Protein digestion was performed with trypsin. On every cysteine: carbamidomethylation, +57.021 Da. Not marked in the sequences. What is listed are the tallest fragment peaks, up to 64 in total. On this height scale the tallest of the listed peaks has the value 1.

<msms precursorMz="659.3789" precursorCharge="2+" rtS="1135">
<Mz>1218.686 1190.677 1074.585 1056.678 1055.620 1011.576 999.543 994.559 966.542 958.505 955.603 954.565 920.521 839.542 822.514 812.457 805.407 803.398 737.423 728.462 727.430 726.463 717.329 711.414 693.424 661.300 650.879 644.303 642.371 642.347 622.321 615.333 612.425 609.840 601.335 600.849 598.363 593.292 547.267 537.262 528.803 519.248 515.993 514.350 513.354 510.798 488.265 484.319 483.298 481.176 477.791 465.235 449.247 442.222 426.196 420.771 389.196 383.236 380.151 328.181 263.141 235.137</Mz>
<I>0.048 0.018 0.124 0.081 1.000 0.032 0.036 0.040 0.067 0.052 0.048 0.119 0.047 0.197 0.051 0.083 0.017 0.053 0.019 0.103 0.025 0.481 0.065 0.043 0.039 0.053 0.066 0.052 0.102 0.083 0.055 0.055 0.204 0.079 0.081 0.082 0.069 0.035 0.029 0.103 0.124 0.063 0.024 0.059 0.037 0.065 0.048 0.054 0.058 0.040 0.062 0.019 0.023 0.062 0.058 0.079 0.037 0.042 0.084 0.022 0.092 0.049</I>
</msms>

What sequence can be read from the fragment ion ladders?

The neutral mass is 1316.743 Da for the 2+ precursor at m/z 659.3789.

y series (read from the C-terminus; start 19.018, water plus a proton):
y ion 513.354: +494.336 = a gap of unknown composition
y ion 612.425: +99.071 = V
y ion 726.463: +114.038 = N
y ion 839.542: +113.079 = L/I
y ion 954.565: +115.023 = D
y ion 1055.620: +101.055 = T
y ion 1218.686: +163.066 = Y
Subtract the last y ion from the whole peptide (MH+): 99.06 = V

The b ladder begins at 1.007 (a proton) and is read from the N-terminus:
b2 263.141: +262.134 = maybe V + Y; order not shown
b ion 805.407: +542.266 = a gap of unknown composition
b ion 1074.585: +269.178 = maybe L/I + R; order not shown
Gap from the last b ion to MH+ - H2O: 225.15 = maybe K + P; order not shown

Combined: VYTDLNV[269.178][225.15]. These steps give only the mass of each gap. Leu and Ile weigh the same, so both are written L.

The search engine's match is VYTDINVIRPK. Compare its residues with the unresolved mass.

269.178 Da is IR, whose residues add up to 269.185.
225.15 Da is PK, whose residues add up to 225.148.
The whole peptide comes to 1316.745 Da, against 1316.743 measured.

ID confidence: 0.99
Peaks accounted for: y4 = 513.354 | y5 = 612.425 | y6 = 726.463 | y7 = 839.542 | y8 = 954.565 | y8^2 = 477.791 | y9 = 1055.620 | y10 = 1218.686 | y10^2 = 609.840 | b2 = 263.141 | b7 = 805.407 | b9 = 1074.585 | y3-NH3 = 383.236 | y7-NH3 = 822.514 | y10-H2O^2 = 600.849 | y10-NH3^2 = 601.335 | b9-H2O^2 = 528.803 | p-NH3^2 = 650.879